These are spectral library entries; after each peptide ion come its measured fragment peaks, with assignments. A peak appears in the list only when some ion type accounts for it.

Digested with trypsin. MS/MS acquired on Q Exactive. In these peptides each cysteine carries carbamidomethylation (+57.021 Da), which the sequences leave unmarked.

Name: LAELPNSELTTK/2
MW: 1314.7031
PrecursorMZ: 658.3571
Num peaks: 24
102.056 8 imm. E
129.103 14 y1-H2O
130.087 3 y1-NH3
147.114 7 y1
157.134 29 a2
185.129 53 b2
248.162 3 y2
286.179 3 a3
296.163 3 b3-H2O
314.172 70 b3
349.212 3 y3
399.262 2 a4
427.260 4 b4
445.236 16 y8++
462.296 7 y4
501.782 3 y9++
541.267 4 int PNSEL
678.368 4 y6
871.462 4 y8-H2O
872.452 3 y8-NH3
889.465 100 y8
1002.548 15 y9
1131.600 12 y10
1202.634 4 y11
Confidence: secure

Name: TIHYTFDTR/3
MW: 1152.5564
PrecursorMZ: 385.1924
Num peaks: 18
86.097 68 imm. L/I
88.040 5 imm. D
110.072 37 imm. H
120.082 100 imm. F
136.076 21 imm. Y
158.093 5 y1-NH3
175.120 17 y1
187.145 10 a2
276.168 55 y2
334.187 4 b3-H2O
352.200 12 b3
373.186 7 y3-H2O
391.196 21 y3
461.218 4 y7-H2O++
470.221 4 y7++
538.265 7 y4
639.312 5 y5
802.380 7 y6
Confidence: secure

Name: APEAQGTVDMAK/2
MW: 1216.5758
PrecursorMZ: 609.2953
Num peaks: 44
84.045 3 imm. E-H2O
84.082 9 imm. K-NH3
101.072 7 imm. Q
102.056 12 imm. E
104.054 8 imm. M
129.103 18 y1-H2O
130.087 12 y1-NH3
141.103 68 a2
147.114 27 y1
169.098 65 b2
173.094 2 int EA-CO
183.078 5 int EA-H2O
199.109 19 int PE-CO
200.104 5 int AQ
201.088 10 int EA
218.151 21 y2
227.104 44 int PE
270.147 6 a3
280.131 10 b3-H2O
298.141 61 b3
341.183 6 a4
349.193 26 y3
369.178 16 b4
386.205 8 int QGTV
426.200 17 int PEAQ
452.220 4 y9-NH3++
464.220 20 y4
483.220 3 int PEAQG
497.238 10 b5
554.260 2 b6
563.288 9 y5
564.773 8 y11-H2O++
573.780 100 y11++
600.791 6 prec-NH3++
664.336 11 y6
721.359 65 y7
831.412 8 y8-H2O
832.391 24 y8-NH3
849.417 27 y8
869.405 8 b9
920.455 71 y9
1031.492 10 y10-H2O
1032.476 5 y10-NH3
1049.500 42 y10
Confidence: secure

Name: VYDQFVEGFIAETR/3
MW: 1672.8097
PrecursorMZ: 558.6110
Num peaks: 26
120.081 100 imm. F
136.076 63 imm. Y
158.093 6 y1-NH3
175.120 17 y1
235.145 17 a2
259.142 6 y2-NH3
263.140 11 b2
276.167 37 y2
378.168 6 b3
391.164 7 int DQF
405.212 18 y3
407.159 9 int YDQ
459.223 3 y4-NH3
476.248 96 y4
490.232 6 int DQFV
506.224 10 b4
554.230 3 int YDQF
589.333 45 y5
625.300 9 a5
653.297 17 b5
736.405 8 y6
793.424 27 y7
904.461 6 y8-H2O
922.469 25 y8
938.434 6 b8
1021.529 3 y9
Confidence: secure

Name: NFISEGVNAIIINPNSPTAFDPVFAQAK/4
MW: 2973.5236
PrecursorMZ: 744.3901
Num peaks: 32
218.150 4 y2
234.124 48 a2
262.120 33 b2
299.136 30 int PNS
299.170 6 int NAI
328.199 4 y3-H2O
341.221 5 int IIN
346.209 4 y3
375.204 29 b3
380.723 28 y7++
417.249 8 y4
532.242 14 int PTAFD
564.316 43 y5
568.276 15 int PNSPTA
574.259 16 b5-NH3
646.333 6 y12++
663.388 6 y6
729.351 5 b7-H2O
760.435 100 y7
786.403 16 y15-H2O++
795.403 27 y15++
852.417 8 y16++
861.421 7 b8
875.460 40 y8
914.438 18 b9-H2O
915.425 19 b9-NH3
932.455 44 b9
1022.532 25 y9
1045.531 19 b10
1093.570 16 y10
1194.608 7 y11
1291.664 30 y12
Confidence: secure